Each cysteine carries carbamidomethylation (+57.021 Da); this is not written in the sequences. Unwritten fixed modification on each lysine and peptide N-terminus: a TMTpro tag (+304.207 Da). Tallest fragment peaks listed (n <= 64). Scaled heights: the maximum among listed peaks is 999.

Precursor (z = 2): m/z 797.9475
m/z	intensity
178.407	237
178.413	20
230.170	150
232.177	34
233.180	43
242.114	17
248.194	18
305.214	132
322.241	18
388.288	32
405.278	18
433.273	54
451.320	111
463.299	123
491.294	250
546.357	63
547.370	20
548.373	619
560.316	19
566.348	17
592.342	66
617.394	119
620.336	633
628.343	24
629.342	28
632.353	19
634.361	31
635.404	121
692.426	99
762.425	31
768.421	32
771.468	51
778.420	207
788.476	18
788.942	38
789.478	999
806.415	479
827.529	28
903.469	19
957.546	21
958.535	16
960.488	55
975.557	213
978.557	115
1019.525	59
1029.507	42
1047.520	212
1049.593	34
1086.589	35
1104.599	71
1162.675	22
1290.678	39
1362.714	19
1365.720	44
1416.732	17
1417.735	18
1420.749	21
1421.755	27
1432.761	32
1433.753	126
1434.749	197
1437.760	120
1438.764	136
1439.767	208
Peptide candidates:
1) WEWPGSPK	0.99
Chemical formula: C64[13C]14H113N13[15N]4O18
Mass error: +0.2 ppm
Share of listed intensity explained: 69%
From protein: FHF complex subunit HOOK interacting protein 2A (FHIP2A, Q5W0V3)
Protein's organism: Homo sapiens
Measured neutral mass: 1593.880 Da
What each peak is: 789.478 y5, 620.336 b2, 548.373 y2, 806.415 b3, 491.294 b1, 975.557 y6, 1047.520 b6, 778.420 a3, 305.214 cleaved tag, 463.299 a1, 635.404 y3, 617.394 y3-H2O, 451.320 y1, 692.426 y4, 1104.599 y7, 592.342 a2, 1019.525 a6, 960.488 b5, 771.468 y5-H2O, 1029.507 b6-H2O, 788.942 p-H2O++, 1086.589 y7-H2O, 957.546 y6-H2O, 903.469 b4, 242.114 PGS internal, 958.535 y6-NH3

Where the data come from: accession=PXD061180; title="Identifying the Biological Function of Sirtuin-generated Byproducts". The analysed material came from Homo sapiens. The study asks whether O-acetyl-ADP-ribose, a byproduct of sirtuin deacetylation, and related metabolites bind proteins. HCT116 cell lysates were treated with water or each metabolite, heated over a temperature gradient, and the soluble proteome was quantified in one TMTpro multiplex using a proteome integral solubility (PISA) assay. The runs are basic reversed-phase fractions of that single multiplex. Protein digestion was performed with trypsin. These are HCD spectra acquired on Orbitrap Fusion Lumos.